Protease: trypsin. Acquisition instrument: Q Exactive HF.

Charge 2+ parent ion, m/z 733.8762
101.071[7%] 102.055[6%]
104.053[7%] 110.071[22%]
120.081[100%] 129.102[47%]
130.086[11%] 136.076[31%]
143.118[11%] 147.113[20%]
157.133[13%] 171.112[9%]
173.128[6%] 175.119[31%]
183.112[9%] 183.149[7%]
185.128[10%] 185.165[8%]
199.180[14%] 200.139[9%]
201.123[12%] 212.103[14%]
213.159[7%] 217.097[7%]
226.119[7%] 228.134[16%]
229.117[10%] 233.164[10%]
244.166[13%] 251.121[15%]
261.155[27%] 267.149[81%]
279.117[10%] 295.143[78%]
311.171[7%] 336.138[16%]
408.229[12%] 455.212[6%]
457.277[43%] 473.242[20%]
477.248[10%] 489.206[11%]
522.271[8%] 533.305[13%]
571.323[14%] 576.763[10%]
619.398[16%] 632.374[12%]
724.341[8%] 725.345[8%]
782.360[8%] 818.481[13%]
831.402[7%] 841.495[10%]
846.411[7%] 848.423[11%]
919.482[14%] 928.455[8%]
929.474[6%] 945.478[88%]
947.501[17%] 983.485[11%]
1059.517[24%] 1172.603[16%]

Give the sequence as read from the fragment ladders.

The precursor is at m/z 733.8762, its charge is 2+, and its neutral mass is 1465.738 Da.

The y-ion series, read from the C-terminus, with a start of 19.018 (water plus a proton):
y1 147.113: +128.095 = K
y2 261.155: +114.042 = N
y4 457.277: +196.122 = a gap that could be P + V
y5 571.323: +114.046 = N
y7 848.423: +277.100 = a gap that could be N + Y
y8 945.478: +97.055 = P
y9 1059.517: +114.039 = N
y10 1172.603: +113.086 = L/I
Gap between the last y ion and the whole peptide (MH+): 294.14 = maybe F + F

With a proton (1.007) as the starting point, the b ladder from the N-terminus reads:
b2 295.143: +294.136 = maybe F + F
b3 408.229: +113.086 = L/I
b4 522.271: +114.042 = N

So far the sequence reads (294.136 Da)LNP(277.100 Da)N(196.122 Da)NK, with masses in place of the unread parts. I and L are not distinguished.

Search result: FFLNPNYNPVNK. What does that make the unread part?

Gap 294.136 -> FF (294.137)
Gap 277.100 -> NY (277.106)
Gap 196.122 -> PV (196.121)
Calculated mass 1465.735 Da; observed 1465.738 Da.

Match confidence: 99%
Assignments:
  120.08 F immonium
  945.48 y8
  267.15 a2
  295.14 b2
  129.10 y1-H2O
  457.28 y4
  136.08 Y immonium
  261.16 y2
  1059.52 y9
  473.24 y8 2+
  147.11 y1
  228.13 LN internal
  1172.60 y10
  571.32 y5
  212.10 NP internal
  408.23 b3
  848.42 y7
  489.21 NPNY internal
  130.09 y1-NH3
  200.14 LN-CO internal
  928.46 y8-NH3
  522.27 b4
  311.17 NPV internal
  831.40 y7-NH3